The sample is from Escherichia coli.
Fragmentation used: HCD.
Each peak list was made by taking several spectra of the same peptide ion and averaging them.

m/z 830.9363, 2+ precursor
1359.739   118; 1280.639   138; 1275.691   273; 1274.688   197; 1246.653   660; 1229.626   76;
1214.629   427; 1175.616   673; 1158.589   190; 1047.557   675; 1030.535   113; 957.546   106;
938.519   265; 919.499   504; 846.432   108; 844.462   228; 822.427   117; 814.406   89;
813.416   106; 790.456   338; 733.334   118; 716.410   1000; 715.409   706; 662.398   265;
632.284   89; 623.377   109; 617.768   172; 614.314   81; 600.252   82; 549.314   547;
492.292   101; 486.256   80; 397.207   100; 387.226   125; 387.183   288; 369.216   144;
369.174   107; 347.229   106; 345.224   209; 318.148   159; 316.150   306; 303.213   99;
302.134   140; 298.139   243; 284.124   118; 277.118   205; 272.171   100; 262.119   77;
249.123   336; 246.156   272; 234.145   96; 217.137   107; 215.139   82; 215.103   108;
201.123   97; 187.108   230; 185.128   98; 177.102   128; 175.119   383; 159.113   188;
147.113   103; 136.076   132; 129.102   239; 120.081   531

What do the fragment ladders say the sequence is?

Charge 2+ and m/z 830.9363 put the neutral mass of the precursor at 1659.858 Da.

y series, C-terminal end first, starting from the mass of water plus a proton (19.018):
y1 175.119: +156.101 = R
y2 246.156: +71.037 = A
y3 345.224: +99.068 = V
y4 492.292: +147.068 = F
y5 549.314: +57.022 = G
y6 662.398: +113.084 = L/I
y7 790.456: +128.058 = Q
y8 919.499: +129.043 = E
y9 1047.557: +128.058 = Q
y10 1175.616: +128.059 = Q
y11 1246.653: +71.037 = A
y12 1359.739: +113.086 = L/I
The gap from the last y ion to the whole peptide (MH+) is 301.13, which corresponds to an unresolved gap

Stepping through the b ions from the N-terminus, beginning from a proton (1.007):
b2 215.103: +214.096 = a gap (could be D + V, in either order)
b3 302.134: +87.031 = S
b5 486.256: +184.122 = a gap (could be A + L/I, in either order)
b6 614.314: +128.058 = Q

Reading, N- to C-terminus: (214.096 Da)SLAQQEQLGFVAR (unresolved stretches are given as masses). Any L could be I.

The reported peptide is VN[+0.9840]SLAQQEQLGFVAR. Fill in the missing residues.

214.096 = VN[+0.9840] (calculated 214.095)
The whole peptide comes to 1659.858 Da, against 1659.858 measured.

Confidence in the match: 0.99
Interpreted peaks:
imm. F	120.081
y1	175.119
LA internal	185.128
a2	187.108
SL internal	201.123
b2	215.103
y2	246.156
b3-18	284.124
N[+0.9840]SL-18 internal	298.139
b3	302.134
N[+0.9840]SL internal	316.150
y3	345.224
N[+0.9840]SLA internal	387.183
b4-18	397.207
b5	486.256
y4	492.292
y5	549.314
b6	614.314
y6	662.398
y7	790.456
prec-17^2	822.427
y8	919.499
y9-17	1030.535
y9	1047.557
y10-17	1158.589
y10	1175.616
y11-17	1229.626
y11	1246.653
y12	1359.739